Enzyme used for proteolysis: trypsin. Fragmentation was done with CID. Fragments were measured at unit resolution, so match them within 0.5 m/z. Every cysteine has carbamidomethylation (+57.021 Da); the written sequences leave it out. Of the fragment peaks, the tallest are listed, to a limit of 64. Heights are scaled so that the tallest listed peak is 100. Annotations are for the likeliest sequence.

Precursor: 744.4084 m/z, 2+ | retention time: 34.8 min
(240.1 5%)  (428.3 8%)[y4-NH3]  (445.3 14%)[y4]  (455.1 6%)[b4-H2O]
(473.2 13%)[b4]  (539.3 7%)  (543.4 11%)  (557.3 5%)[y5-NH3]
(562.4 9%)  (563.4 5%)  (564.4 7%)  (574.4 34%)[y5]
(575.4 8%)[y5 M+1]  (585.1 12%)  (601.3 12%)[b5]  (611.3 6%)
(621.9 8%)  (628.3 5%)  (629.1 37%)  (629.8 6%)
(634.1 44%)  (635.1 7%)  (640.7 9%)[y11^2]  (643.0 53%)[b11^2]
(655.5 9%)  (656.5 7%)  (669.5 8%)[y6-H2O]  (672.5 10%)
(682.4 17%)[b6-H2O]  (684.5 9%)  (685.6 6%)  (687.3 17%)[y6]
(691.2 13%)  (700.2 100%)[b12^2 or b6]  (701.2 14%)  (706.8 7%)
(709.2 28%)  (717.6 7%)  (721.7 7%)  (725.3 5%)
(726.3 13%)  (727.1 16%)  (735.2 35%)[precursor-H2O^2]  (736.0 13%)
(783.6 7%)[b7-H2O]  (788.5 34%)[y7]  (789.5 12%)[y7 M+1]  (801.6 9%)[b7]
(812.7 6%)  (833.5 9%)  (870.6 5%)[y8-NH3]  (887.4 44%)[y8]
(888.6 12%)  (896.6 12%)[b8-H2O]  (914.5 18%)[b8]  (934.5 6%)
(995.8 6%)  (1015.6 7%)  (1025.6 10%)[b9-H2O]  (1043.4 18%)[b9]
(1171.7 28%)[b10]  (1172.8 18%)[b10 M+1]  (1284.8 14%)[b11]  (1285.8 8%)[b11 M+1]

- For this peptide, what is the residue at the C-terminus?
  A, alanine.

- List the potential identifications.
  #1 (pyro)-QPYTKVTIEKINA (0.99)

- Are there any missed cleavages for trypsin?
  2, namely after K5 and K10.

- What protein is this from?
  Large ribosomal subunit protein bL21 (rplU, P26908), residues 90 to 102.